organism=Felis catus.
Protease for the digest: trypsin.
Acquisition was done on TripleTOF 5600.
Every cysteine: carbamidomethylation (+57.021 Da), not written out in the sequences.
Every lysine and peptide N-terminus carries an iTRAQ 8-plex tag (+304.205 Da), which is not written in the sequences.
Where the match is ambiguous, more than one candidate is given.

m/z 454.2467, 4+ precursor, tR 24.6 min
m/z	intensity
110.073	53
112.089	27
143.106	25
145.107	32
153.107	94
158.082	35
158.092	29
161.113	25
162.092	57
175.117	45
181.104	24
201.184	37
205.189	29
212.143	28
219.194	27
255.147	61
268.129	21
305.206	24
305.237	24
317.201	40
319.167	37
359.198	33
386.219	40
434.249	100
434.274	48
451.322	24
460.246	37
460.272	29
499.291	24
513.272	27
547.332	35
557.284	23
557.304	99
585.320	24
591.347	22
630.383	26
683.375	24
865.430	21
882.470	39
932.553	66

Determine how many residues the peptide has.
Residue count: 13.

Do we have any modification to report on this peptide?
No, nothing to report.

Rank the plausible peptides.
ELTQRPPMPTSPR, probable

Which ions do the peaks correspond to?
y1 +R 175.117, y3 +SP 359.198, y4 +T 460.246, y5 +P 557.304, b1 +E 434.249, b2 +L 547.332, b5 +TQR 932.553, y1-NH3 158.092, y2-NH3 255.147, y8-NH3 865.430, b3-H2O 630.383, LTQR internal 499.291

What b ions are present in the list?
b1, b2 and b5.

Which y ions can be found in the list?
y1, y3, y4 and y5.

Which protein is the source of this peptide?
Kell metallo-endopeptidase (Kell blood group) (KEL, A0ABI7Y5X5), residues 458 to 470.